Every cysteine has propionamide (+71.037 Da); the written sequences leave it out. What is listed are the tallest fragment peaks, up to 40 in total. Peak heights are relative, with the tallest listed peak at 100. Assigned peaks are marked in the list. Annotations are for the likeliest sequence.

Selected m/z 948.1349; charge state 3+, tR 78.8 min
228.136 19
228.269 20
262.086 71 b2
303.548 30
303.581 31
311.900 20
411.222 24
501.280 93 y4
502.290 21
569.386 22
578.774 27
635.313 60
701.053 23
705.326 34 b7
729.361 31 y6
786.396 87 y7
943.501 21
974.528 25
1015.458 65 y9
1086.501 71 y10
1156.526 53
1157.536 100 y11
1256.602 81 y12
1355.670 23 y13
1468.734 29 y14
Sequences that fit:
  NM[Oxidation]ITGTAPLDGCILVVAANDGPMPQTR - 90%
PTMs: oxidation on M2
Calculated monoisotopic mass: 2841.3823 Da
Taxon: Bos taurus
Observed mass: 2841.383 Da

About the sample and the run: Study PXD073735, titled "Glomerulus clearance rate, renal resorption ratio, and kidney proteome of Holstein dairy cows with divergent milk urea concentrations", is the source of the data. Sample from Bos taurus. Conditions of this sample: strain: German Holstein; material: kidney cortex and medulla; medium: total mixed ration, 15% crude protein. Enzyme: trypsin. The mass spectrometer used for acquisition was Q Exactive HF.